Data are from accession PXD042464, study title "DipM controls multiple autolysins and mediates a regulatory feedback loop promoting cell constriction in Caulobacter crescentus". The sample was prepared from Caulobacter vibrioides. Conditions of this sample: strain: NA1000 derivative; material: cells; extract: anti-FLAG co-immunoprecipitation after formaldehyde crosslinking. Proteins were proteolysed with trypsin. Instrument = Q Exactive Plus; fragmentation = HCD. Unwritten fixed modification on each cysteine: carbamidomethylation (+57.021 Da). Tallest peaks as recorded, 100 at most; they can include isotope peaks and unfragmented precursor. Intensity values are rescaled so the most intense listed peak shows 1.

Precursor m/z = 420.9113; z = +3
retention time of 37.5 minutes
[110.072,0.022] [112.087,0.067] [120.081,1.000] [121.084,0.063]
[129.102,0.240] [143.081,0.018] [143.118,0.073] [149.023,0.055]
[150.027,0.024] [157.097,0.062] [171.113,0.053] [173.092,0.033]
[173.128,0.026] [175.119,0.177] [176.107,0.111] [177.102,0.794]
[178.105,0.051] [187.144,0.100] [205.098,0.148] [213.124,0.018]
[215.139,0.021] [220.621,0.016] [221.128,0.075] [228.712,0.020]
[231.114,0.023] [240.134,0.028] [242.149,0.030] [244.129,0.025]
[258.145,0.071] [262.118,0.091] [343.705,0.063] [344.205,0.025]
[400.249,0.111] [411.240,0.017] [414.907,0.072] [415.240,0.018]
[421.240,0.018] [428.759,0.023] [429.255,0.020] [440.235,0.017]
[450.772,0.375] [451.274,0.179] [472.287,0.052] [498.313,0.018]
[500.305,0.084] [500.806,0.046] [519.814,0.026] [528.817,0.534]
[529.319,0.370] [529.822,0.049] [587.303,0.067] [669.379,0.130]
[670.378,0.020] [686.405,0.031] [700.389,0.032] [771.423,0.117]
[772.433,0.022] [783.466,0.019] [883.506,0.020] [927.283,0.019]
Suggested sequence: GFGVTLGNALRR [firm, 99%]
Molecular formula: C55H93N19O15
Explained intensity: 85%
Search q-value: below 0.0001
Protein: DNA-directed RNA polymerase subunit alpha (rpoA, B8H4F8)
Taxon: Caulobacter vibrioides
Order taken from the database: G1-F2, G7-R11
Fragment assignments: 112.087 imm R-17, 120.081 imm F, 121.084 imm F+i, 129.102 int GV-28, 143.118 int LG-28, 157.097 int GV, 171.113 int LG, 175.119 y1, 177.102 a2, 178.105 a2+i, 187.144 int TL-28, 205.098 b2, 215.139 int TL, 240.134 int GVT-18, 258.145 int GVT, 262.118 b3, 343.705 y6^2, 344.205 y6^2+i, 400.249 y7^2, 414.907 precursor-18^3, 415.240 precursor-18^3+i, 450.772 y8^2, 451.274 y8^2+i, 498.313 y4-17, 500.305 y9^2, 500.806 y9^2+i, 519.814 y10-18^2, 528.817 y10^2, 529.319 y10^2+i, 529.822 y10^2+2i, 669.379 y6-17, 670.378 y6-17+i, 686.405 y6, 883.506 y8-17